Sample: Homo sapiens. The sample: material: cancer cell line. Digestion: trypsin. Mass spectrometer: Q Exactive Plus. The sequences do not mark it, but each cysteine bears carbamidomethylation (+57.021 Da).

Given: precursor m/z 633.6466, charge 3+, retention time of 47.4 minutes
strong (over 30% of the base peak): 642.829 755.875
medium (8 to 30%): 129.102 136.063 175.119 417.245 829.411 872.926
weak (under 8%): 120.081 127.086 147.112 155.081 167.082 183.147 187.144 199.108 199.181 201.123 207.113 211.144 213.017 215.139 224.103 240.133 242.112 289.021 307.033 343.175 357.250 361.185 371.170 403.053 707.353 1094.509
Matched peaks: y1 +R = 175.12, y3 +LE = 417.25, y10++ = 642.83, y11++ +E = 707.35, y12++ +P = 755.88, y13++ +F = 829.41, y14++ +S = 872.93, b2 +GP = 155.08, b3 +S = 242.11, b3-H2O = 224.10, b4-H2O = 371.17, a2 = 127.09, internal-PL-CO = 183.15, internal-PL = 211.14, immonium F = 120.08
Proposed peptide: GPSFPEPLREEQDLER
Conf.: 90%
Intensity explained: 76%; Cleavages seen: 7 of 15; Neutral mass: 1897.918 Da